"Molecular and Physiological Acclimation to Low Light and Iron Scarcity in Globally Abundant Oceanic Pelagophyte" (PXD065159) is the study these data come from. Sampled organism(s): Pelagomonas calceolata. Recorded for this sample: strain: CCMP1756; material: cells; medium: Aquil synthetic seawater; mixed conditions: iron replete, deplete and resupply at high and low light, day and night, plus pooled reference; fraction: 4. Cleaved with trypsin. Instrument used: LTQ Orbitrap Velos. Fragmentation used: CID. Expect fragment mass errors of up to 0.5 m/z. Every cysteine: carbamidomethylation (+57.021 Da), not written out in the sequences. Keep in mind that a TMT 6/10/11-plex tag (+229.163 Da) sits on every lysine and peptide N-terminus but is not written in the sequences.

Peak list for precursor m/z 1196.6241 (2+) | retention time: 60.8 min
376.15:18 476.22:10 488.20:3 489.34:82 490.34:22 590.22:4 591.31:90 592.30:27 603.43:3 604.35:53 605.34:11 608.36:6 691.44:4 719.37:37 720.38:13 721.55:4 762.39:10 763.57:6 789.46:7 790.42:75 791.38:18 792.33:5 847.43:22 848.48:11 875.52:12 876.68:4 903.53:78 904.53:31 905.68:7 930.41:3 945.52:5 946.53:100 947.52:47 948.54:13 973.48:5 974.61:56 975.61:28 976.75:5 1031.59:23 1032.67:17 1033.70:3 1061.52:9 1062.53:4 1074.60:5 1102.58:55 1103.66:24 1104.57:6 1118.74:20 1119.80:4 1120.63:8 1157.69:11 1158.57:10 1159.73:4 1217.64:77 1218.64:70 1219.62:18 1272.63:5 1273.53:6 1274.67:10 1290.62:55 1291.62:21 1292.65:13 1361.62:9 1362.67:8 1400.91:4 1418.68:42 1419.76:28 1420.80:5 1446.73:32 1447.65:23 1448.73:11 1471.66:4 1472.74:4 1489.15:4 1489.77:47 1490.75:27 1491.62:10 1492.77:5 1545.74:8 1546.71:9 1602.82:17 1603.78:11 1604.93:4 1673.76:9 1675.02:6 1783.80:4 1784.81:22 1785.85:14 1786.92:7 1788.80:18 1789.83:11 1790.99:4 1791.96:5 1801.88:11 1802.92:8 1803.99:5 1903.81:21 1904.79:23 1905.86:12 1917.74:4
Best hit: VFDQAIAGAN(deam)GGDVGADDLK
Match confidence: confident
Modifications: deamidation on N10; Chemical formula: C98[13C]8H168N24[15N]2O36; Theoretical neutral mass: 2391.2324 Da; Error: +0.5 ppm; Bonds covered: 14 of 19; Residues the ladder does not order: V1-F2, Q4-I6, G15-D17
Assignments:
y1 376.15
b2 476.22
y2 489.34
y2 13C 490.34
b3 591.31
b3 13C 592.30
y3 604.35
y3 13C 605.34
a4 691.44
y4 or b4 719.37
a5 762.39
y5 or b5 790.42
y6 847.43
y6 13C 848.48
a6 875.52
b6 903.53
b6 13C 904.53
y7 946.53
y7 13C 947.52
b7 974.61
b7 13C 975.61
b8 1031.59
y8 1061.52
y8 13C 1062.53
a9 1074.60
b9 1102.58
b9 13C 1103.66
y9 1118.74
y9 13C 1119.80
b10 1217.64
b10 13C 1218.64
y11-H2O 1272.63
y11-NH3 1273.53
b11 1274.67
y11 1290.62
y11 13C 1291.62
y12 1361.62
y12 13C 1362.67
y13 1418.68
y13 13C 1419.76
b13 1446.73
b13 13C 1447.65
y14-H2O 1471.66
y14-NH3 1472.74
y14 1489.77
y14 13C 1490.75
b14 1545.74
b14 13C 1546.71
y15 or b15 1602.82
y16 or b16 1673.76
y17-H2O 1783.80
y17-NH3 1784.81
y17-NH3 13C 1785.85
b17 1788.80
b17 13C 1789.83
y17 1801.88
y17 13C 1802.92
b18 1903.81
b18 13C 1904.79